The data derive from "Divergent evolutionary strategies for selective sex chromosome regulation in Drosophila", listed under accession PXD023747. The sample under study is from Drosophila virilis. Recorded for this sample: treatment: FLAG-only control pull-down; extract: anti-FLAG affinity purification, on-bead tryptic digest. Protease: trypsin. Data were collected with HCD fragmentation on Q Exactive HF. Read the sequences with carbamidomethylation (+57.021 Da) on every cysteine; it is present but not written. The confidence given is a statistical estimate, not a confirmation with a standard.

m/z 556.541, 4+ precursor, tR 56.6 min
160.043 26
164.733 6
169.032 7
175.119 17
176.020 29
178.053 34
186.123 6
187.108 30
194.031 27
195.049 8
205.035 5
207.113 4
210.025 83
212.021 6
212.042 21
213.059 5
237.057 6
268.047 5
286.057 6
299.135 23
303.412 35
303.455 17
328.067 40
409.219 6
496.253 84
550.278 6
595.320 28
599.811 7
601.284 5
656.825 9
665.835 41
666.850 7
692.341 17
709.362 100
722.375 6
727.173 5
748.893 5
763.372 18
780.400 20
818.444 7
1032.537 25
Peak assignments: y1+ at 175.12; a2+ at 187.11; int PSN at 299.14; y3+ at 409.22; y4+ at 496.25; y5+ at 595.32; b11-H2O++ at 599.81; b12-H2O++ at 656.83; b12++ at 665.84; y6-NH3+ at 692.34; y6+ at 709.36; b13++ at 722.38; b14-H2O++ at 748.89; y7-NH3+ at 763.37; y7+ at 780.40; b9+ at 1032.54
Ranking:
#1 DVKKPFSTEPSNLANVSSFR (0.90)
Elemental formula: C98H155N27O32
Calculated mass: 2222.1331 Da
Matched intensity: 52%
Bond coverage: 8 of 19
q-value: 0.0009
Protein match: Large ribosomal subunit protein eL28 (Dvir\GJ15527, B4MFW1)
Position in protein: 24-43
Order not fixed by the main ion series: D1-E9, P10-N12, S18-F19